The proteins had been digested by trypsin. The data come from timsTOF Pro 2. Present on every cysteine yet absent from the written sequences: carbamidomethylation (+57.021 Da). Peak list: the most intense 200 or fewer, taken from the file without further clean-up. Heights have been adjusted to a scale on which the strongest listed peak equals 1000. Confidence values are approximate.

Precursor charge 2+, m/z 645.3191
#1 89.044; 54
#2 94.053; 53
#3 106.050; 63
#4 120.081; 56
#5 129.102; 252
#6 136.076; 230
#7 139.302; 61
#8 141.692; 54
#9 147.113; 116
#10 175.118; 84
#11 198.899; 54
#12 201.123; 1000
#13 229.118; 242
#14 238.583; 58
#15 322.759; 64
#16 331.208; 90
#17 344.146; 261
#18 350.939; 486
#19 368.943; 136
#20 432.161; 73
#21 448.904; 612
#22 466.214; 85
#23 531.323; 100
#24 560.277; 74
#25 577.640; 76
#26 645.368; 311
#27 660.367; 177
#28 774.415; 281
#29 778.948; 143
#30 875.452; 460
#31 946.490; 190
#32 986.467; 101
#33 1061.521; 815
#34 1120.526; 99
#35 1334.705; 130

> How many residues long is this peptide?
It contains 12 residues.

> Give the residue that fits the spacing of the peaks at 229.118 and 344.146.
The spacing of 115.028 matches aspartate (D), whose residue mass is 115.027.

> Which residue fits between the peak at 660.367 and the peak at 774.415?
A gap of 114.048 fits asparagine (N), residue mass 114.043.

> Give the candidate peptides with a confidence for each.
DIDATNESIGVR - very strong

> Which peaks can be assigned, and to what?
175.12  y1
201.12  a2
229.12  b2
331.21  y3
344.15  b3
531.32  y5
660.37  y6
774.42  y7
875.45  y8
946.49  y9
1061.52  y10